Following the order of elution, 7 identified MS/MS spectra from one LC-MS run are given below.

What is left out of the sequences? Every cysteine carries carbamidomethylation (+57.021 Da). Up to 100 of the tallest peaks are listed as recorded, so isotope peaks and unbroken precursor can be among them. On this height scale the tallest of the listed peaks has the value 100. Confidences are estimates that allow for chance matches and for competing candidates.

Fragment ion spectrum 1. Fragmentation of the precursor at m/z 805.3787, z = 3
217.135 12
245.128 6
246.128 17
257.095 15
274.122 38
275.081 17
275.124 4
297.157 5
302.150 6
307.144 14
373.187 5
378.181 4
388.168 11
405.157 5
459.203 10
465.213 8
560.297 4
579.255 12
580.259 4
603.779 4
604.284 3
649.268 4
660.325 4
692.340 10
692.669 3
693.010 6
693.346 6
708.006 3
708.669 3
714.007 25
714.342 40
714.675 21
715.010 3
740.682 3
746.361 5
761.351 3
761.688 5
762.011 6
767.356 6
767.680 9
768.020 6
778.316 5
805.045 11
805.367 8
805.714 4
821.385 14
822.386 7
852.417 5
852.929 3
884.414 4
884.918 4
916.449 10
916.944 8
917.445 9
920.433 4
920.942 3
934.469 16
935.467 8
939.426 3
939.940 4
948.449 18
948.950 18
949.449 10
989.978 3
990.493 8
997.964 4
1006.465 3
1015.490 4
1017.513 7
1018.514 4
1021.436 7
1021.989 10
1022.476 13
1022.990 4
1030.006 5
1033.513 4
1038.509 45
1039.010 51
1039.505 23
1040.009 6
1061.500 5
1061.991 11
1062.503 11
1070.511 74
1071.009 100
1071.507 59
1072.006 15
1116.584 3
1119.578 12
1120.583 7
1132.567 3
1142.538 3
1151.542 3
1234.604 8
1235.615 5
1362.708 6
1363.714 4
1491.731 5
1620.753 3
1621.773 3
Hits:
1. ICPFGAM[Oxidation]EEKDGKLEINSACK via the M+1 peak	99%
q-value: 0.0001; Order not shown by the fragments: G5-A6, M7-E8, G12-K13, C20-K21
Fragment assignments: y19²⁺ iso1 (1071.01) | y19²⁺ (1070.51) | y19²⁺ iso2 (1071.51) | y19-CH4SO²⁺ iso1 (1039.01) | y19-CH4SO²⁺ (1038.51) | y19³⁺ iso1 (714.34) | b2 (274.12) | y19³⁺ (714.01) | y19-CH4SO²⁺ iso2 (1039.51) | y19³⁺ iso2 (714.68) | y17²⁺ (948.45) | y17²⁺ iso1 (948.95) | a2 (246.13) | y8 (934.47) | y19²⁺ iso3 (1072.01) | y2 (307.14) | y7 (821.39) | y5 (579.26) | y10 (1119.58) | internal PF-CO (217.14) | y19-NH3²⁺ (1061.99) | p³⁺ (805.05) | y8-H2O (916.45) | y17²⁺ iso2 (949.45) | y18²⁺ (1021.99) | y6 (692.34) | y8-H2O iso1 (917.45) | y11 (1234.60) | y8 iso1 (935.47) | y4 (465.21) | y10 iso1 (1120.58) | y7 iso1 (822.39) | y6 iso1 (693.35) | y20³⁺ (767.36) | internal PF (245.13) | y12 (1362.71) | y19-CH4SO²⁺ iso3 (1040.01) | internal PFG (302.15) | y11 iso1 (1235.62) | y19-H2O²⁺ (1061.50) | y15-CH4SO²⁺ (852.42) | internal CPF (405.16) | y13 (1491.73) | internal PFGA (373.19) | y10²⁺ (560.30) | y15²⁺ iso1 (884.92) | y15²⁺ (884.41) | y5 iso1 (580.26) | y12 iso1 (1363.71) | y3 (378.18) | internal PFGAM[Oxidation]E (649.27) | b2 iso1 (275.12) | y17-NH3²⁺ (939.94) | y18-CH4SO²⁺ (989.98) | y19³⁺ iso3 (715.01)

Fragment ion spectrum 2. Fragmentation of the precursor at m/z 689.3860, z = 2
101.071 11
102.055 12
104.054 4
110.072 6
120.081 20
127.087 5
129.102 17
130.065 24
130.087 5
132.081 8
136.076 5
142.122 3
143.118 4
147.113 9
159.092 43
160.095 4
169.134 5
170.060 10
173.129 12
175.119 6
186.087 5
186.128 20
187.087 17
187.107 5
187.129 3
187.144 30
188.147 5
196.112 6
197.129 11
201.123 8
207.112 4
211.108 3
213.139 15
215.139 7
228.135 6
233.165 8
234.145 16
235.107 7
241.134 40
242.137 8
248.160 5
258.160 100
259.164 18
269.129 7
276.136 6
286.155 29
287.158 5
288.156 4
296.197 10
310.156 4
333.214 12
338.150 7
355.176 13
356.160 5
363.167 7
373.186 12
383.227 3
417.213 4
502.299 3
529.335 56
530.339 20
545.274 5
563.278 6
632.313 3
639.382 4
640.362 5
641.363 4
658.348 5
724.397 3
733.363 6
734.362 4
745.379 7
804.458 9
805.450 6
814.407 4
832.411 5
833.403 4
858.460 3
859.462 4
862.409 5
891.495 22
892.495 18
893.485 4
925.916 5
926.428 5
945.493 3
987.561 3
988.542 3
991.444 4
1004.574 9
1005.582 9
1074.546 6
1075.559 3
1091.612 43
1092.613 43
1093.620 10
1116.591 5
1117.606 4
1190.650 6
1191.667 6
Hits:
1. WVSISFQPVVSK via the M+1 peak	99%
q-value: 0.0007; Order not shown by the fragments: W1-V2, F6-Q7, P8-V9
Fragment assignments: a2 (258.16) | y5 (529.34) | y10 (1091.61) | y10 iso1 (1092.61) | Imm-W (159.09) | b2 (286.16) | y8 (891.50) | Imm-F (120.08) | y5 iso1 (530.34) | a2 iso1 (259.16) | y8 iso1 (892.50) | y1-H2O (129.10) | y2 (234.15) | b3-H2O (355.18) | internal SI-CO (173.13) | b3 (373.19) | y3 (333.21) | internal PV (197.13) | Imm-Q (101.07) | y10 iso2 (1093.62) | internal PVV (296.20) | y1 (147.11) | y9 iso1 (1005.58) | y9 (1004.57) | y7 (804.46) | internal SI (201.12) | internal SF (235.11) | internal SFQ (363.17) | internal FQ (276.14) | b2 iso1 (287.16) | y6-NH3 (640.36) | internal PV-CO (169.13) | y1-NH3 (130.09) | internal VS (187.11) | internal SF-CO (207.11) | internal SIS (288.16) | Imm-W iso1 (160.10) | y6-NH3 iso1 (641.36) | y6-H2O (639.38) | y9-NH3 (987.56) | internal PVVS (383.23)

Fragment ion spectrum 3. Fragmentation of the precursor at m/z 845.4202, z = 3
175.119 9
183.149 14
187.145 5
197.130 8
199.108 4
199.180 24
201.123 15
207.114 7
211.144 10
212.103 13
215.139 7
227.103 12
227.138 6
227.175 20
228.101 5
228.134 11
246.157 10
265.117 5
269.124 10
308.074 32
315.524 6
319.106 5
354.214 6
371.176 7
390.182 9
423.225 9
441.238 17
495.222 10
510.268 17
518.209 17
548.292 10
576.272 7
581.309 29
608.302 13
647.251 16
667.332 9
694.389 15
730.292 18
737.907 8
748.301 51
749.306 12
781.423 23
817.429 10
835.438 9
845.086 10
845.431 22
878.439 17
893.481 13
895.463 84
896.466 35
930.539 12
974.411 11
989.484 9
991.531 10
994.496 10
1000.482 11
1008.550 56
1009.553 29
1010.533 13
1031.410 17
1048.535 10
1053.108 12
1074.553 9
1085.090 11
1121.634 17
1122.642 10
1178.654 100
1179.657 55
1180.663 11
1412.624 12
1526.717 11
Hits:
1. M[Oxidation]CPIETPEGPNIGLINSLATYAR via the M+1 peak	99%
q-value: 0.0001; Order not shown by the fragments: M1-C2, P3-I4, P7-G9, P10-I12, T20-Y21
Fragment assignments: y11 (1178.65) | y8 (895.46) | y9 (1008.55) | y11 iso1 (1179.66) | b6 (748.30) | y8 iso1 (896.47) | b2 (308.07) | y9 iso1 (1009.55) | y5 (581.31) | internal LI-CO (199.18) | y7 (781.42) | internal LI (227.18) | b6-H2O (730.29) | b9 (1031.41) | y8-NH3 (878.44) | y4 (510.27) | y10 (1121.63) | internal PIET (441.24) | b4 (518.21) | b5 (647.25) | internal SL (201.12) | y6 (694.39) | internal PI-CO (183.15) | internal PN (212.10) | y17²⁺ (893.48) | internal PEGPNI (608.30) | internal PE (227.10) | b13 (1412.62) | b6 iso1 (749.31) | y11 iso2 (1180.66) | internal NI (228.13) | y9-NH3 (991.53) | internal GPN (269.12) | y10 iso1 (1122.64) | internal PI (211.14) | p³⁺ (845.09) | internal PEGPN (495.22) | y2 (246.16) | y1 (175.12) | internal PIETPE (667.33) | internal CPI (371.18) | internal TY (265.12) | internal TP (199.11)

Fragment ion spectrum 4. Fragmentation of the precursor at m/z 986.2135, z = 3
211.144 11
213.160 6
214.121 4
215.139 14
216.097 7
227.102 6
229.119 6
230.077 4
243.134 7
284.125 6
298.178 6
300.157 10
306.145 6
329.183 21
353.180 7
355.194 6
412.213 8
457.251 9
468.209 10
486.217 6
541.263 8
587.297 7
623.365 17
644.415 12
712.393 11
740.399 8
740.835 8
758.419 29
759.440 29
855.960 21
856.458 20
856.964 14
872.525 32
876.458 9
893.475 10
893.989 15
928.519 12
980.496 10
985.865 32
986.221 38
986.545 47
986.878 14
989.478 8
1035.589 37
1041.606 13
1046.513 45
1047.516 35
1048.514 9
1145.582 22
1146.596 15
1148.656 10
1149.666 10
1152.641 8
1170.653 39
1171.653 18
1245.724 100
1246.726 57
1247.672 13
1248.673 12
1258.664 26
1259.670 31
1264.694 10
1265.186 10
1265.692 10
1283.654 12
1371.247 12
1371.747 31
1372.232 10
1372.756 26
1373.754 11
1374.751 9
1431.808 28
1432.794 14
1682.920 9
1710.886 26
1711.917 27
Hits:
1. TINVLDRTKEPGSLGEPLYLDVVSALR via the M+1 peak	99%
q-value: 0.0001; Order not shown by the fragments: T1-I2, L5-K9, P11-L14, G15-E16, V22-R27
Fragment assignments: y11 (1245.72) | y11 iso1 (1246.73) | b10 (1170.65) | y9 (1035.59) | y8 (872.53) | y25²⁺ iso1 (1371.75) | y7 (759.44) | y13 (1431.81) | b16 (1710.89) | b16²⁺ (855.96) | b3 (329.18) | b16²⁺ iso1 (856.46) | b10 iso1 (1171.65) | y11²⁺ (623.37) | b16²⁺ iso2 (856.96) | b2 (215.14) | b9 (1041.61) | y25²⁺ (1371.25) | y6 (644.42) | internal PL (211.14) | y23²⁺ iso1 (1265.19) | y10 (1148.66) | y10 iso1 (1149.67) | y23²⁺ iso2 (1265.69) | internal LGE (300.16) | y23²⁺ (1264.69) | a16 (1682.92) | internal PGSLGE (541.26) | b10-H2O (1152.64) | internal VL (213.16) | internal EPG (284.13) | internal LD (229.12) | internal EP (227.10) | internal NV (214.12)

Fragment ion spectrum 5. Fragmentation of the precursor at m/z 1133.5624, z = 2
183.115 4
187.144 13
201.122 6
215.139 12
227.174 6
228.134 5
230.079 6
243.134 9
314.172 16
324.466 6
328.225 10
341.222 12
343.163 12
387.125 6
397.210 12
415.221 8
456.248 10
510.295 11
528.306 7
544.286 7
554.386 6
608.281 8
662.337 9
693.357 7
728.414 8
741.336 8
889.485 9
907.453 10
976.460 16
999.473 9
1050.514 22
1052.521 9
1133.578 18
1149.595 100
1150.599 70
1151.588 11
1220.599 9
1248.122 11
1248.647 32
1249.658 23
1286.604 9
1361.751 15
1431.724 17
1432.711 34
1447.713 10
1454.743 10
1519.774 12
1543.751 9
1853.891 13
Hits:
1. GMVDLDDGTLVPYPVIFEER via the M+1 peak	90%
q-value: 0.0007; Order not shown by the fragments: G1-T9, P14-V15, I16-R20
Fragment assignments: y9 (1149.60) | y9 iso1 (1150.60) | y10 (1248.65) | y10 iso1 (1249.66) | y11 (1361.75) | y7 (889.49) | y8 (1052.52) | y5 (693.36)

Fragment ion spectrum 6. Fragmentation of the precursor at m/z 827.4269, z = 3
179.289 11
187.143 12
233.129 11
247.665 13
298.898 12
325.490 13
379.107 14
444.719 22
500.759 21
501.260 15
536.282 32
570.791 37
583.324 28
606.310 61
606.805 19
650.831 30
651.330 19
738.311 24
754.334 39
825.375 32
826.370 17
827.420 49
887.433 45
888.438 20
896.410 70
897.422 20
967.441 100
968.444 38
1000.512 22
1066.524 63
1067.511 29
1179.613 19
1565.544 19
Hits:
1. ALAM[Oxidation]GADAVAIASAALVAAACQQYR via the M+1 peak	90%
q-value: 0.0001; Order not shown by the fragments: A1-A10, A12-A15, C21-R25
Fragment assignments: y8 (967.44) | y7 (896.41) | y9 (1066.52) | b10 (887.43) | y5 (754.33) | y8 iso1 (968.44) | y6 (825.38) | b11 (1000.51) | b10 iso1 (888.44) | y10 (1179.61)

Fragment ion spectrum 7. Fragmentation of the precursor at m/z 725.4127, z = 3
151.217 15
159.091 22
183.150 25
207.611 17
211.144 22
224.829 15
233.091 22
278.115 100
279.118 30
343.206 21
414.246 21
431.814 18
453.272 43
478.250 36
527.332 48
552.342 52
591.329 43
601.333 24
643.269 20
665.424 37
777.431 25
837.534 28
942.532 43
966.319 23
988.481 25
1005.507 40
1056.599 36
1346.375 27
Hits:
1. YNIPIIEVIINNSVLGM[Oxidation]VR via the M+1 peak	90%
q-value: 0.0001; Order not shown by the fragments: Y1-N2, I3-I5, I6-V8, S13-V14, G16-R19
Fragment assignments: b2 (278.12) | internal PIIEV (552.34) | y5-CH4SO (527.33) | y5 (591.33) | internal PIIE (453.27) | b8 (942.53) | y9 (1005.51) | internal PIIEVI (665.42) | y4 (478.25) | b2 iso1 (279.12) | y7 (777.43) | y9-NH3 (988.48) | b5 (601.33) | y4-CH4SO (414.25)

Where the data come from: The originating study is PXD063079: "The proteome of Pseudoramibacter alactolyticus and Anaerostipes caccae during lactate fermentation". Species in the dataset: Anaerostipes caccae and Pseudoramibacter alactolyticus. Proteomics of the chain-elongating bacteria Pseudoramibacter alactolyticus and Anaerostipes caccae grown on lactate with added acetate. For P. alactolyticus, the effect of leaving out acetate on the soluble proteome was also tested by comparing cultures grown on lactate with and without acetate. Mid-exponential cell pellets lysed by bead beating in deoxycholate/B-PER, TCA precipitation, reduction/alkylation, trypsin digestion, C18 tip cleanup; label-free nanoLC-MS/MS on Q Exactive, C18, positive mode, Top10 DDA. Recorded for this sample: material: cells; time: mid-exponential phase. Digestion: trypsin. Acquired on Q Exactive with HCD.